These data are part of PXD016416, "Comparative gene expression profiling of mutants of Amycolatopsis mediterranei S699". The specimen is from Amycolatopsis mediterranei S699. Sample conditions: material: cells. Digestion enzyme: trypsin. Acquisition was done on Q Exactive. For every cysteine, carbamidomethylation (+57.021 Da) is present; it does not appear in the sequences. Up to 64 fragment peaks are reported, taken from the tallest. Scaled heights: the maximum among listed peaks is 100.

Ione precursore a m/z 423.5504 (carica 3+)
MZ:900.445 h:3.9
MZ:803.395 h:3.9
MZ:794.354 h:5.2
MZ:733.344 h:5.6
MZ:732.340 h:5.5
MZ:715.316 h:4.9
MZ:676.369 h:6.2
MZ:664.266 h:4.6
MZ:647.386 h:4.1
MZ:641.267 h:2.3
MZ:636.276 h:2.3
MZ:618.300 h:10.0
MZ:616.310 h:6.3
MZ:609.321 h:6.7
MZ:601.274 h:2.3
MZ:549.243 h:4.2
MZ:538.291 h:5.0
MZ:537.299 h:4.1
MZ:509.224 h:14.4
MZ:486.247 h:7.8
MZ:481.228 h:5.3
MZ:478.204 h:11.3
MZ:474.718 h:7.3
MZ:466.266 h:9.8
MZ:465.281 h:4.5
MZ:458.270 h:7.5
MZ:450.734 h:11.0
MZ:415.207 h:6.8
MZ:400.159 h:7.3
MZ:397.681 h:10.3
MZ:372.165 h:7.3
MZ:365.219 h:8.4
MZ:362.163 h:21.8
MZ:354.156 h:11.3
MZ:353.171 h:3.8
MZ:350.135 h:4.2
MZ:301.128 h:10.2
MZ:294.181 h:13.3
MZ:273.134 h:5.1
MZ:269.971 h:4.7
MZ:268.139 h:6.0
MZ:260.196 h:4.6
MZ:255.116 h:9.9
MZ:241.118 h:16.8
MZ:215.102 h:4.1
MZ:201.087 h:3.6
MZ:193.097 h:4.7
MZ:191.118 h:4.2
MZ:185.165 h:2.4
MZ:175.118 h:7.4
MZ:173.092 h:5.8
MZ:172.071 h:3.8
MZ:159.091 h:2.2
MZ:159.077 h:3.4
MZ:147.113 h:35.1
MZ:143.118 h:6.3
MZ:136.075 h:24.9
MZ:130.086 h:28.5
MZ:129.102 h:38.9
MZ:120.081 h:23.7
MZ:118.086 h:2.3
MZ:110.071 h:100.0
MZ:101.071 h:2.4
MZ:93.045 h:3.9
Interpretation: QRFADNATAFK
Match probability: 99%
Alternatives: none found
Modified residues: none; Precursor mass error: -1.2 ppm; Bond coverage: 6 of 10; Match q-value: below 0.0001; Protein: Metal ABC transporter periplasmic protein (RAM_44635, A0A9R0UDR5); Residues the ladder does not order: Q1-D5
Annotation:
  147.113 y1
  294.181 y2
  365.219 y3
  466.266 y4
  537.299 y5
  618.300 b5
  732.340 b6
  129.102 y1-18
  130.086 y1-17
  268.139 b2-17
  415.207 b3-17
  486.247 b4-17
  601.274 b5-17
  715.316 b6-17
  101.071 a1
  120.081 immonium F
Likely interfering peptide: HYAHVDAPGHADYIK [z=4] - y2 260.196, b2 301.128, b3 372.165, b4 509.224, y4 538.291, y5 609.321, b7 794.354